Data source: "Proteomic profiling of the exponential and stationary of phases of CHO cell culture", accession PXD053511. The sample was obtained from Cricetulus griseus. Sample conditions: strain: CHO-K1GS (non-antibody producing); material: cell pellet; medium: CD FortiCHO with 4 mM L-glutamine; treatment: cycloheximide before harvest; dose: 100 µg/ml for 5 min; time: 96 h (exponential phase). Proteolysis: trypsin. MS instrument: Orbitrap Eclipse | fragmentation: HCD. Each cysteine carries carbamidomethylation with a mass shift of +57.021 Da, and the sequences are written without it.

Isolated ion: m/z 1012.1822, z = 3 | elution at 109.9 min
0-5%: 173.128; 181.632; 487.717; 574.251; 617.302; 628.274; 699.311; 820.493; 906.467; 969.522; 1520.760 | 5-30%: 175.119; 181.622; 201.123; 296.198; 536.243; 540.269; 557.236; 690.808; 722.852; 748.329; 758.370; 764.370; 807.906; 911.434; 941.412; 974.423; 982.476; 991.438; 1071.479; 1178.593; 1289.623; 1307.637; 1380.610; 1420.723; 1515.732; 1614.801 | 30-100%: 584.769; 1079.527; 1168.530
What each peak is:
175.119 → y1 +R
617.302 → y5
764.370 → y6 +F
911.434 → y7 +F
982.476 → y8 +A
1079.527 → y9 +P
540.269 → y9(2+)
1178.593 → y10 +V
1307.637 → y11 +T[Formyl]
1420.723 → y12 +I
201.123 → b2 +SL
991.438 → b9
722.852 → b13(2+)
1515.732 → b14 +A
758.370 → b14(2+)
1614.801 → b15 +V
807.906 → b15(2+)
1289.623 → y11-H2O
173.128 → a2
ID: SLAEDFAEQPIKDAVIT[Formyl]VPAFFNQAER
ID confidence: fairly high
Other possibilities: none close
PTMs: formylation on T17; Error: +5.4 ppm; Share of listed intensity explained: 56%; Measured neutral mass: 3033.525 Da